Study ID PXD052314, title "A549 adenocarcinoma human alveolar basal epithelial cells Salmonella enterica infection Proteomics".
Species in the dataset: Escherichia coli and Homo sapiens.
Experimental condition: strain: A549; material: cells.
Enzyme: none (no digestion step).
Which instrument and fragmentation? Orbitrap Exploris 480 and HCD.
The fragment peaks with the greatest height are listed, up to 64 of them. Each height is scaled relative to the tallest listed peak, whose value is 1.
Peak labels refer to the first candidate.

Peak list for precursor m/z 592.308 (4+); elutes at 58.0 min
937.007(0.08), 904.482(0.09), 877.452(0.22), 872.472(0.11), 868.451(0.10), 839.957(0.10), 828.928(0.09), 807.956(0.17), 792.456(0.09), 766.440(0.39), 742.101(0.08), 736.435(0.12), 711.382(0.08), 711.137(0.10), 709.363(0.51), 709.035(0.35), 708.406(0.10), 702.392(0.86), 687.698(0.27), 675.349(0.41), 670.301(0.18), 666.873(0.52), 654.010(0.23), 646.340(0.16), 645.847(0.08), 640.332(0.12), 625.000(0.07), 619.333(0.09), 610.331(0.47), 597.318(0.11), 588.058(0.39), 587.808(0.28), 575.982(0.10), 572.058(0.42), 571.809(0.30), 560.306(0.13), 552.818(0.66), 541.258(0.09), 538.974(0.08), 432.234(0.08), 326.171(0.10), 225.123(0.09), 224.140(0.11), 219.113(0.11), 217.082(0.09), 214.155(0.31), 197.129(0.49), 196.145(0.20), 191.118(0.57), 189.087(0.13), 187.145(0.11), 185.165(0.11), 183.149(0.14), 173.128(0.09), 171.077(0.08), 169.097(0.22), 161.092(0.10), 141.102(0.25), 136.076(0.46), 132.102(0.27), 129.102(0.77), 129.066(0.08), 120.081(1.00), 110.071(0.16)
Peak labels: y1 = 132.102; imm. Y = 136.076; int TS-CO = 161.092; int TS-H2O = 171.077; int TS = 189.087; a2 = 214.155; int SE = 217.082; b2-H2O = 224.140; b2-NH3 = 225.123; b3-NH3 = 326.171; b5-H2O = 541.258; y9++ = 552.818; y14+++ = 560.306; parent-H2O++++ = 587.808; parent-NH3++++ = 588.058; y10++ = 610.331; y16+++ = 646.340; y11++ = 666.873; b6-H2O = 670.301; y17+++ = 675.349; y12++ = 702.392; y18+++ = 709.035; y18+++ isotope = 709.363; y13++ = 766.440; y14-CH4SO++ = 807.956; y14++ = 839.957; y15++ = 904.482
Best match: QLTSEEM[Oxidation]KAIDGLNRNVRYL, probability 0.99
Modified residues: oxidation on M7
Matched intensity: 50%
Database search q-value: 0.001